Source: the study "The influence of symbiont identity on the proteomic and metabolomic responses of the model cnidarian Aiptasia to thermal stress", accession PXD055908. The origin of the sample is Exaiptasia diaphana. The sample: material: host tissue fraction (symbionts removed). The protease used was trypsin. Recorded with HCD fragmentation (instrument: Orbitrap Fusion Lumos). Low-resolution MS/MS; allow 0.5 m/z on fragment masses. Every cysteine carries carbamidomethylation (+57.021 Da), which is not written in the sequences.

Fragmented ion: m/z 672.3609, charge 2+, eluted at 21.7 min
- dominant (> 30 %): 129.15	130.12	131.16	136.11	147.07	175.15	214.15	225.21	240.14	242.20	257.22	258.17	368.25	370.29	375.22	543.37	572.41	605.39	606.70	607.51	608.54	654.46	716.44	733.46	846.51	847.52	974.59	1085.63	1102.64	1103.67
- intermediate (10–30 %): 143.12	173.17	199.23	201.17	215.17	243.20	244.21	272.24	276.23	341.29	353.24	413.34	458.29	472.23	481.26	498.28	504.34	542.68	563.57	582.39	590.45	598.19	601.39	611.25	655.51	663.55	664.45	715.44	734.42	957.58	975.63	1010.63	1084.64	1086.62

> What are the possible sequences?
{"IQQQIQTEVEK": 0.99}

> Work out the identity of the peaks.
129.15 is y1-18, 147.07 is y1, 214.15 is a2, 225.21 is b2-17, 242.20 is b2, 276.23 is y2, 353.24 is b3-17, 370.29 is b3, 375.22 is y3, 481.26 is b4-17, 498.28 is b4, 504.34 is y4, 605.39 is y5, 663.55 is prec-18^2, 715.44 is y6-18, 733.46 is y6, 734.42 is y6 iso1, 846.51 is y7, 847.52 is y7 iso1, 957.58 is y8-17, 974.59 is y8, 975.63 is y8 iso1, 1084.64 is y9-18, 1102.64 is y9, 1103.67 is y9 iso1